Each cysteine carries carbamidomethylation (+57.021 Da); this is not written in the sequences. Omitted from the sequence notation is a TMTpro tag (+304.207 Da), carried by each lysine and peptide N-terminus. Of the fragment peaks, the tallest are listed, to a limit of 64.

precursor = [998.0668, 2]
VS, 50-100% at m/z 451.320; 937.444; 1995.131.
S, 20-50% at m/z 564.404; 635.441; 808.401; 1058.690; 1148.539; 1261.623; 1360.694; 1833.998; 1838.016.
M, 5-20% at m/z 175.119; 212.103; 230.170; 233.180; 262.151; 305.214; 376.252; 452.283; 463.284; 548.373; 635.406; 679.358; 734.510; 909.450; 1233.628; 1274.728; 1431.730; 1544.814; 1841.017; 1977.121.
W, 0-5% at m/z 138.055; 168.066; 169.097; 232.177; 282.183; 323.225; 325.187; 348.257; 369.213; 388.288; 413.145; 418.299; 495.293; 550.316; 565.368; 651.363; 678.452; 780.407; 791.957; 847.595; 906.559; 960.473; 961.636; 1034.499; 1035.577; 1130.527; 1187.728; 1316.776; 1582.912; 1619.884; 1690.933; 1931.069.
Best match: ASSEEEPNIVAIK - 0.99
Mods: only the fixed ones
Elemental formula: C75[13C]14H149N17[15N]4O29
Share of listed intensity explained: 72%
Protein match: tRNA methyltransferase 10 homolog C (TRMT10C, A0A9F2QWV9)
Residues: 76-88
Measured neutral mass: 1994.119 Da
Fragment ions: 212.103 is internal PN | 305.214 is intact tag | 325.187 is internal PNI | 348.257 is a1 | 376.252 is b1 | 451.320 is y1 | 463.284 is b2 | 495.293 is internal PNIVA | 550.316 is b3 | 564.404 is y2 | 635.441 is y3 | 651.363 is a4 | 679.358 is b4 | 734.510 is y4 | 780.407 is a5 | 808.401 is b5 | 847.595 is y5 | 909.450 is a6 | 937.444 is b6 | 961.636 is y6 | 1034.499 is b7 | 1058.690 is y7 | 1130.527 is b8-H2O | 1148.539 is b8 | 1187.728 is y8 | 1233.628 is a9 | 1261.623 is b9 | 1316.776 is y9 | 1360.694 is b10 | 1431.730 is b11 | 1544.814 is b12 | 1619.884 is y12 | 1995.131 is parent

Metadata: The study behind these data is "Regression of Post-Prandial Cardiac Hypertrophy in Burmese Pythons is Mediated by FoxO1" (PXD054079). The sample analysed here came from Python bivittatus. Recorded for this sample: material: heart ventricle tissue; mixed: pooled feeding timepoints (TMT multiplex). Protein digestion was performed with trypsin. Instrument of acquisition: Q Exactive HF-X. Charge deconvolution was applied to those fragments whose charge was readable.